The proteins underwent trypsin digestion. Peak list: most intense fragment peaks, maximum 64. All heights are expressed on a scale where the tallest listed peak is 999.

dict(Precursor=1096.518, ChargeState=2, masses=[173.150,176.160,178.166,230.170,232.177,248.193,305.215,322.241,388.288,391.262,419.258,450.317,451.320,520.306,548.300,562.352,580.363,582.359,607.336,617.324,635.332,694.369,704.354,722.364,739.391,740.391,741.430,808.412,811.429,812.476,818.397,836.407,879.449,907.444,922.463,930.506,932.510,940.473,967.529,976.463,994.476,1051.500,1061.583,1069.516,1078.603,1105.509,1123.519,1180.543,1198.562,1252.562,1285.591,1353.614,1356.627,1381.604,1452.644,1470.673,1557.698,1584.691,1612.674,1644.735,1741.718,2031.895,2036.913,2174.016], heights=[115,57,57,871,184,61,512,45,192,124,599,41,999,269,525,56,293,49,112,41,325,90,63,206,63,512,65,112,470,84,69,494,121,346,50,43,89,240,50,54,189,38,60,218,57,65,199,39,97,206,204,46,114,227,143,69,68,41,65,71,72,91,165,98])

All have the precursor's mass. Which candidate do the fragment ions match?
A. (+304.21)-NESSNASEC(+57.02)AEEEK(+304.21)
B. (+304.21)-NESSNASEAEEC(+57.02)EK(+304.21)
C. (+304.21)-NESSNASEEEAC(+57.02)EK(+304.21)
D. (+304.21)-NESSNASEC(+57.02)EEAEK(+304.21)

C = (+304.21)-NESSNASEEEAC(+57.02)EK(+304.21). Matched b and y fragment ions: 19 for A, 21 for B, 25 for C and 19 for D.

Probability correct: 99%
Identified fragments:
- y1+, 451.32
- y2+, 580.36
- y3+, 740.39
- y4+, 811.43
- y5+, 940.47
- y6+, 1069.52
- y7+, 1198.56
- y8+, 1285.59
- y9+, 1356.63
- y10+, 1470.67
- y11+, 1557.70
- y12+, 1644.74
- b1+, 419.26
- b2+, 548.30
- b3+, 635.33
- b4+, 722.36
- b5+, 836.41
- b6+, 907.44
- b7+, 994.48
- b8+, 1123.52
- b9+, 1252.56
- b10+, 1381.60
- b11+, 1452.64
- b12+, 1612.67
- b13+, 1741.72
- y2-H2O+, 562.35
- y5-H2O+, 922.46
- y6-H2O+, 1051.50
- y7-H2O+, 1180.54
- b3-H2O+, 617.32
- b4-H2O+, 704.35
- b5-H2O+, 818.40
- b7-H2O+, 976.46
- b8-H2O+, 1105.51
- a1+, 391.26
- a2+, 520.31
- a3+, 607.34
- a4+, 694.37
- a5+, 808.41
- a6+, 879.45
- a10+, 1353.61
- intact tag, 305.22